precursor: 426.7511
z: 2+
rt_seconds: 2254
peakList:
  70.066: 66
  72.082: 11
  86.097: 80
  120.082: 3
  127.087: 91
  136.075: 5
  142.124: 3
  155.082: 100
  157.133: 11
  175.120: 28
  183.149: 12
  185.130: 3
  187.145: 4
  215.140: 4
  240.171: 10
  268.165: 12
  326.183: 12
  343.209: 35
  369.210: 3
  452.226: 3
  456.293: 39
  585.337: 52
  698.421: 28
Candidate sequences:
  GPLELPAR	99%
Calculated monoisotopic mass: 851.4865 Da | Mass error: +1.3 ppm | Explained intensity: 90% | Backbone bonds with an ion: 5 of 7 | Observed mass: 851.488 Da | Order not shown by the fragments: G1-P2, P6-A7
Interpreted peaks:
70.066 → immonium P
86.097 → immonium L/I
127.087 → a2
155.082 → b2
175.120 → y1
240.171 → a3
268.165 → b3
326.183 → y3-NH3
343.209 → y3
456.293 → y4
585.337 → y5
698.421 → y6

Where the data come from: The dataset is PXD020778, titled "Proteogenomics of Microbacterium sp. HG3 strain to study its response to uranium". Sampled organism(s): Microbacterium sp. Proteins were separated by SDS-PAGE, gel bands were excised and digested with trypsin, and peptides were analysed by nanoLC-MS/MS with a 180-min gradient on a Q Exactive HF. Conditions of this sample: strain: HG3. The protease used was trypsin. Note that the instrument was Q Exactive HF.